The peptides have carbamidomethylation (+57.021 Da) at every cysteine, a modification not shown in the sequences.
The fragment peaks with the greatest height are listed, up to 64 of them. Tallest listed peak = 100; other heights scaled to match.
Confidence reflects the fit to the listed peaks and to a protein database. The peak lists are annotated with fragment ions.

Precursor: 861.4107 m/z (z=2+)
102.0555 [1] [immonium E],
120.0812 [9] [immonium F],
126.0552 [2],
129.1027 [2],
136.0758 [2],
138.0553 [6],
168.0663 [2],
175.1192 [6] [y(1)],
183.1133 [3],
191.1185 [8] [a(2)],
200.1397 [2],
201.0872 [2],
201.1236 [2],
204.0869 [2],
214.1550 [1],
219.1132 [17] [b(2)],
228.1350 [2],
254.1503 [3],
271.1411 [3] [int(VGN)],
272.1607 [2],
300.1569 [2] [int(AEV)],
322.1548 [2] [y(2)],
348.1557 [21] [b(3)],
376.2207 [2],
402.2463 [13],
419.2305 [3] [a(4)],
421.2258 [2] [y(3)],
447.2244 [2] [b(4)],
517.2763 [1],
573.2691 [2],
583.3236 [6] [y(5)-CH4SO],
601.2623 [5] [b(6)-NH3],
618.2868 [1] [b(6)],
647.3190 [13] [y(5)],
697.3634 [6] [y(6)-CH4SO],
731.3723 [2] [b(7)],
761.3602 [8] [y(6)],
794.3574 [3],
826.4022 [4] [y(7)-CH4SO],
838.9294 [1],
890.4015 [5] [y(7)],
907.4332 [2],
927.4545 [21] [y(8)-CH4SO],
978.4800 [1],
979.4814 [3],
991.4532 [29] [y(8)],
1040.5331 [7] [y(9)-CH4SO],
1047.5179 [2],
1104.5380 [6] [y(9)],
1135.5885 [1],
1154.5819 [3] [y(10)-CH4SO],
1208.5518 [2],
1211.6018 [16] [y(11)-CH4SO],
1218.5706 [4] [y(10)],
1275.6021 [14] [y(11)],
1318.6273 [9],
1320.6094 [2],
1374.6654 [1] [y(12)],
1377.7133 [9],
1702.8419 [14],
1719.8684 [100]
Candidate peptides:
1) FAEVGNITENPEVM(ox)R: 99%
Modified residues: oxidation on M14; Elemental formula: C73H116N20O26S; Monoisotopic mass: 1720.8090 Da; Explained intensity: 54%; Cleavages seen: 12 of 14; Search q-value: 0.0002; Protein match: adenine phosphoribosyltransferase (Tb07.43M14.180, Q57V32); Location: 42-56; Protein's organism: Trypanosoma brucei; Precursor neutral mass: 1720.807 Da

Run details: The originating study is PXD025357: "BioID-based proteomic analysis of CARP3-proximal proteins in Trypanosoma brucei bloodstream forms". Species sampled: Trypanosoma brucei. BioID streptavidin enrichment; short SDS-PAGE single band, reduction, alkylation, in-gel trypsin digest; nanoLC C18 108 min gradient on Q Exactive, positive mode, top-12 data-dependent HCD. Sample conditions: material: cells; time: bloodstream form. Protein digestion was performed with trypsin. Instrument | Q Exactive. Processing: isotope clusters collapsed and converted to charge 1; other peaks left as measured.